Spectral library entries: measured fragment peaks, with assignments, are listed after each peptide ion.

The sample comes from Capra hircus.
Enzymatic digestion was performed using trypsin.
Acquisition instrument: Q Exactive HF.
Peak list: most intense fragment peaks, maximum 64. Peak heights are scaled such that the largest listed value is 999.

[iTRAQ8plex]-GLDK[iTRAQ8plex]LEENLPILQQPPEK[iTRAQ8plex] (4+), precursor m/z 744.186
101.071 216 imm(Q)
129.066 55
131.118 53
139.087 47
141.093 80
143.109 60
145.101 72
146.092 52
147.110 113
149.117 71
163.111 43
183.149 214 int(LP-CO)
199.108 50 int(PE-CO)
201.182 125
203.184 106
205.191 79
211.144 189 int(LP)
219.193 145
221.195 129
223.202 71
227.103 52 int(PE)
239.115 49
240.099 65
242.150 81 int(LQ)
257.125 67
305.209 129 tag ion
324.229 67
339.208 248 y3++
362.229 67 b1+
387.735 512 y4++
451.314 244 y1+
452.295 39
511.822 123 b4++
540.982 114
562.348 51 a3+
568.365 129 b5++
580.352 138 y2+
590.339 174 b3+
632.381 42
632.886 204 b6++
677.408 402 y3+
697.405 157 b7++
740.433 47
740.937 47
745.922 54 b8-NH3++
746.424 56 b8-NH3++ M+1
753.928 80
754.429 999 b8++
774.463 606 y4+
787.966 44
796.968 269
801.963 91 b9-H2O++
810.476 41
810.970 597 b9++
831.517 36
837.488 42
859.496 160 b10++
884.505 36 y5-H2O+
885.497 65 y5-NH3+
916.041 121 b11++
1203.649 56
1288.732 39
1289.699 37
1316.732 41
Confidence in the match: high, 99%

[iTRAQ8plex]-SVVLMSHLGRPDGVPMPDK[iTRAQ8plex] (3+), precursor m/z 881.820
110.071 392 imm(H)
129.103 91
130.065 267
139.087 130
141.093 149
141.103 130
143.109 126
145.101 323
147.109 391
149.117 80
157.097 97
159.090 223
159.105 99
163.112 161
165.118 115
171.315 76
201.106 94
201.183 999
203.184 633
205.190 254
213.088 92
219.193 584
221.194 384
223.202 166
227.430 243
305.209 246 tag ion
341.184 79
359.193 117
374.230 325
376.246 90
392.241 584 b1+
451.315 688 y1+
463.313 199 a2+
473.304 198 b2-H2O+
491.310 376 b2+
523.312 78
562.389 85 a3+
590.379 525 b3+
661.347 76
663.395 450 y3+
703.460 302 b4+
725.865 114
726.374 170
798.940 123 b12++
799.444 151 b12++ M+1
827.451 133 b13++
834.509 90 b5+
835.487 102
862.993 156
876.984 88 b14++
877.480 106 b14++ M+1
891.489 264 y5+
903.535 100
921.545 128
1027.550 88 y16++
1047.573 80 y7+
1069.602 139
1097.580 109
1106.574 80
1170.124 126
1170.630 233
1242.689 78
1292.680 197
1889.972 84
Confidence in the match: high, 99%

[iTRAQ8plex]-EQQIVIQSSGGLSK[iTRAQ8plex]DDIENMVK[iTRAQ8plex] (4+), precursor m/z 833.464
101.071 264 imm(Q)
102.055 52 imm(E)
110.071 219
129.066 59
131.118 48
136.076 78
139.087 107
141.092 142
141.105 56
143.107 55
145.101 145
147.110 234
149.117 92
153.108 67
159.092 175
159.105 59
163.111 69
185.165 64
198.088 59
201.183 360
203.184 379
205.190 215
213.161 68
216.098 64
219.193 287
221.194 248
223.201 147
227.422 79
240.099 58
242.151 151
252.109 49
259.093 58
281.659 133
290.173 170
305.209 195 tag ion
337.179 47
345.688 338
402.234 185
402.729 134
418.293 139
434.251 323 b1+
451.315 582 y1+
451.765 96
489.329 46
550.379 223 y2+
551.389 75
562.308 270 b2+
579.358 117
618.369 47
662.374 87 a3+
681.424 83 y3+
690.369 999 b3+
716.432 49
775.458 85 a4+
795.467 80 y4+
803.454 796 b4+
902.522 611 b5+
924.499 79 y5+
961.486 144
1015.609 170 b6+
1074.576 83
1095.093 64
1151.568 49
1187.665 60
Confidence in the match: high, 99%

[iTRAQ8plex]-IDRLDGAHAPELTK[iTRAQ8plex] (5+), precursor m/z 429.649
102.055 50 imm(E)
106.198 29
110.071 999 imm(H)
110.952 28
129.103 48
130.087 63
141.093 44
145.100 32
147.110 89
152.106 34
153.108 602
171.012 42
173.240 32
190.152 46
199.108 145 int(PE-CO)
201.183 311
203.184 264
205.190 72
219.192 160
221.195 136
227.103 218 int(PE)
298.140 32 int(APE)
305.209 95
323.219 43
340.187 56 int(PEL)
385.229 66
385.557 249
386.223 34
394.888 333 b8+++
409.235 74
418.292 102 b1+
418.569 80 b9+++
451.313 274 y1+
459.271 195 b5++
487.780 146 b6++
493.934 85 b11+++
509.300 292
523.299 654 b7++
531.806 38
552.364 75 y2+
577.830 418
586.695 39
591.326 51
591.829 496 b8++
613.346 63
627.349 237 b9++
849.951 32
917.538 43 b5+
1017.598 91 a7+
1045.586 145 b7+
1996.544 32
Confidence in the match: high, 99%

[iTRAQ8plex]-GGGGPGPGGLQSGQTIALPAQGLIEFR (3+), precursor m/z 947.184
101.071 187 imm(Q)
141.103 69 int(PA-CO)
147.110 54
169.098 66 int(PA)
175.119 154 y1+
186.088 68 int(GQ)
187.145 69 int(TI-CO)
198.087 44 int(QS-H2O)
212.103 151 int(GGP)
213.088 49
215.139 73 int(TI)
216.097 50 int(QS)
227.424 92
230.114 49 int(QT)
269.125 93 int(GGGP)
297.157 137 int(PAQ)
297.193 42
299.173 54 int(GLQ)
305.161 56 y2-NH3+
322.188 261 y2+
325.187 64 int(PGGL)
342.214 46
344.188 40
354.176 98 int(PAQG)
356.156 103
362.229 104 b1+
374.169 58 int(SGQT)
392.711 61
419.251 84 b2+
421.227 185
421.722 40
439.267 73
449.737 153
451.234 74 y3+
453.244 57 int(PGGLQ)
467.188 44
467.263 96 y8++
476.273 141 b3+
506.278 49
533.295 415 b4+
564.314 57 y4+
580.345 46 int(PAQGLI)
607.320 60
613.822 45
687.369 560 b6+
709.386 48
734.421 111 y6+
738.885 39
841.444 187 b8+
862.468 93 y7+
870.474 52 a9+
898.464 516 b9+
933.516 89 y8+
983.556 139 a10+
1011.548 385 b10+
1013.542 92 y9-NH3+
1030.567 999 y9+
1139.610 259 b11+
1143.656 212 y10+
1214.689 317 y11+
1226.637 66 b12+
1283.674 49 b13+
1327.758 91 y12+
1428.835 69 y13+
Confidence in the match: high, 99%